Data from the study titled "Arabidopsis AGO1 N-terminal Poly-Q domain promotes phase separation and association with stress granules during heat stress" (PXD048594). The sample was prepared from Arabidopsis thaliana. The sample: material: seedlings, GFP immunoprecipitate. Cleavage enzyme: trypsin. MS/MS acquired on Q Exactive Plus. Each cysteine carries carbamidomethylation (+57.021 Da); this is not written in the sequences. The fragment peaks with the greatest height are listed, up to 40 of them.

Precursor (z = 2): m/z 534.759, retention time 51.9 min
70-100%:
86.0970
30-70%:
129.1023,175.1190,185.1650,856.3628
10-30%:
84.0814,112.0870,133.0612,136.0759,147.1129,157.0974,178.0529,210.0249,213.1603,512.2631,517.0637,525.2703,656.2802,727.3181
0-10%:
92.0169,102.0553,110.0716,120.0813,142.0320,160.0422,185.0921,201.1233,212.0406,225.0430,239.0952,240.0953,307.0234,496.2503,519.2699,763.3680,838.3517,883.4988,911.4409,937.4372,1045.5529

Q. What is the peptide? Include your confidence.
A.
#1 VIEACSAYR, 99%

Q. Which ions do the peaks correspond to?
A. 86.10 immonium L/I; 102.06 immonium E; 112.09 immonium R-NH3; 136.08 immonium Y; 175.12 y1; 185.17 a2; 213.16 b2; 496.25 y4; 656.28 y5; 727.32 y6; 838.35 y7-H2O; 856.36 y7

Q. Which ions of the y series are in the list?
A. y1, y4, y5, y6 and y7.

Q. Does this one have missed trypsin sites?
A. No.

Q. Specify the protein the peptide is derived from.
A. Pentatricopeptide repeat-containing protein At5g61990, mitochondrial (At5g61990, Q9FIT7), residues 573 to 581; it is shared, with other genes numbering 2.